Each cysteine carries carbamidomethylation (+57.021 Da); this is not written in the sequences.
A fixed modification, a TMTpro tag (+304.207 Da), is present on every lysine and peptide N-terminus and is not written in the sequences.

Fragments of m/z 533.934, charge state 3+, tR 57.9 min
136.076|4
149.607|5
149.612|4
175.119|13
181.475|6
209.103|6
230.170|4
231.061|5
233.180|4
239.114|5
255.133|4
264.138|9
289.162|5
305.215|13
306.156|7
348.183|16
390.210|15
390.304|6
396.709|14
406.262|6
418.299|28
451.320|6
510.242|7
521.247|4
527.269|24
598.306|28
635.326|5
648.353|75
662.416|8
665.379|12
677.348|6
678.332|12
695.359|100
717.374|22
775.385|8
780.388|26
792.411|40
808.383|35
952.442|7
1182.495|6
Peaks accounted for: y1 (175.119), int(AH) (209.103), int(DD) (231.061), int(HT) (239.114), y4-H2O^2 (255.133), y4^2 (264.138), y2 (289.162), intact tag (305.215), int(PAH) (306.156), y6^2 (348.183), y3 (390.210), a1 (390.304), y7^2 (396.709), b1 (418.299), y4-NH3 (510.242), int(PAHTN) (521.247), y4 (527.269), y5 (598.306), b3 (648.353), y6-H2O (677.348), y6-NH3 (678.332), y6 (695.359), y7-NH3 (775.385), a4 (780.388), y7 (792.411), b4 (808.383), y8 (952.442), y10 (1182.495)
Peptide matches:
#1 LDDCPPAHTNR - 99%
Modified residues: only the fixed ones | Chemical formula: C60[13C]7H107N19[15N]2O22S | Calculated monoisotopic mass: 1598.7796 Da | Share of listed intensity explained: 86% | Order not fixed by the main ion series: none

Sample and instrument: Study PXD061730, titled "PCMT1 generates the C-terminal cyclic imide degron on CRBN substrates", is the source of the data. Organisms in this study: Homo sapiens and Mus musculus. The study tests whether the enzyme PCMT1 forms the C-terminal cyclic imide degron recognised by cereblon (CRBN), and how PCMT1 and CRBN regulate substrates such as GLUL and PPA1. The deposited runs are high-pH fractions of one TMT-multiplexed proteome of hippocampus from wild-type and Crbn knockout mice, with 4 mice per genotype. The sample: run type: fraction series; material: hippocampus; tmt channels: wild type and Crbn knockout mice (4 each); fraction: 10. Proteolysis was carried out with trypsin. Fragmentation: HCD; instrument: Orbitrap Eclipse.